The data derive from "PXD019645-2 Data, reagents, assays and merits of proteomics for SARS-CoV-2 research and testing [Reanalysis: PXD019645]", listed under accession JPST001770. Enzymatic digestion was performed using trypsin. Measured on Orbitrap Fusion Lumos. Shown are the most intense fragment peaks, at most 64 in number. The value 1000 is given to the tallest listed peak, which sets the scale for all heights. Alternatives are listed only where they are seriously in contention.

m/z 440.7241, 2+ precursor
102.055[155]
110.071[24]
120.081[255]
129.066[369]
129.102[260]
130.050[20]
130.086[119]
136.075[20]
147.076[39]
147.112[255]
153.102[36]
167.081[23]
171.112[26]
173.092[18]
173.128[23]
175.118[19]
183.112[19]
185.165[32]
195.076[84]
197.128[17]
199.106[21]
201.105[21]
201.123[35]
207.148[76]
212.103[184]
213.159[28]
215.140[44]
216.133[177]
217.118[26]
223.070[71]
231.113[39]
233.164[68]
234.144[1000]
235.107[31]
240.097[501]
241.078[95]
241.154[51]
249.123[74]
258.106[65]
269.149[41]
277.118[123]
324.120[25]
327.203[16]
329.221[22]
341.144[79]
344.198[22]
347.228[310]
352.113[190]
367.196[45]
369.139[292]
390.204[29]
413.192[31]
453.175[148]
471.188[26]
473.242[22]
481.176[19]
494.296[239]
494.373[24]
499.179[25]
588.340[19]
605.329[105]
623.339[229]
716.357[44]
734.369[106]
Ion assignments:
y1	147.112
y2	234.144
y3	347.228
y4	494.296
y5	623.339
b2	258.106
y1-H2O	129.102
y1-NH3	130.086
y2-H2O	216.133
y2-NH3	217.118
y3-H2O	329.221
y5-H2O	605.329
y6-NH3	734.369
y6-H2O++	367.196
b2-H2O	240.097
b2-NH3	241.078
b3-H2O	369.139
a1	102.055
int. IS-CO	173.128
int. IS-H2O	183.112
int. IS	201.123
int. EF-CO	249.123
int. EF	277.118
int. EFI	390.204
Imm-F	120.081
Sequence: EQEFISK
Estimated confidence: 0.98
Could also be: none found
Calculated monoisotopic mass: 879.4338 Da
Bond coverage: 5 of 6
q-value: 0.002
Observed mass: 879.434 Da
Stretches of unproven order: E1-Q2